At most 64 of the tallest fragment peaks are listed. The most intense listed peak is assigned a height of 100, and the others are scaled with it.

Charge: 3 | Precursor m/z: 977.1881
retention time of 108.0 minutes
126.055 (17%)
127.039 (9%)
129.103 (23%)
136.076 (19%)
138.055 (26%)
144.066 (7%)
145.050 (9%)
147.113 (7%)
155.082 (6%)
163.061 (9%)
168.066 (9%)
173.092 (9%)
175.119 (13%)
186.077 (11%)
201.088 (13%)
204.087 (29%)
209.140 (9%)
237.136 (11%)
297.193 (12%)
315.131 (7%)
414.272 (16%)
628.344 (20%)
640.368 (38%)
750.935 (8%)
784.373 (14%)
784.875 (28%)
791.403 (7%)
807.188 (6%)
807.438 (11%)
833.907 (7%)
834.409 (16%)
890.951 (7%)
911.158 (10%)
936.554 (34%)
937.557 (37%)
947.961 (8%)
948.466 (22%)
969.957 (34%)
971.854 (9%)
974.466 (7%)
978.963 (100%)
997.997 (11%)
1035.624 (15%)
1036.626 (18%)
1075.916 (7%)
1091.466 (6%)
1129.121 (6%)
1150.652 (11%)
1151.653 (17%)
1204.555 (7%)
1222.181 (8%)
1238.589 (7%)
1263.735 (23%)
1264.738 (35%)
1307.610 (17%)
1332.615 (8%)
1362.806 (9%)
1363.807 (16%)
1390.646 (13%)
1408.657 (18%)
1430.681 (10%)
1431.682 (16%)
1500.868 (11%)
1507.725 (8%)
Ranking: {"AENSSGKDEATIQVHVLDVPAKPEGPLK": "90%"}
Modified residues: none
Chemical formula: C127H209N35O44
Precursor mass error: +7.9 ppm
Share of listed intensity explained: 36%
Backbone bonds with an ion: 11 of 27
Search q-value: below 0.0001
Protein match: Hemolin (A0A8R2M820)
Residues: 5122-5149
Precursor neutral mass: 2928.542 Da
Ion assignments: y1-H2O at 129.10, y1 at 147.11, a2 at 173.09, b2 at 201.09, int(PAK) at 297.19, b3 at 315.13, y4 at 414.27, y6 at 640.37, b15++ at 784.37, b16++ at 833.91, y9 at 936.55, y9 iso1 at 937.56, b18++ at 947.96, y10 at 1035.62, y10 iso1 at 1036.63, y11 at 1150.65, y12 at 1263.74, y12 iso1 at 1264.74, y13 at 1362.81, b14 at 1430.68, b14 iso1 at 1431.68

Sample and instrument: Organism(s): Bombyx mori. The sample: extract: HILIC glycopeptide enrichment, trypsin in-solution digest. Digestion of the proteins employed trypsin. MS/MS on Q Exactive HF, fragmentation by HCD.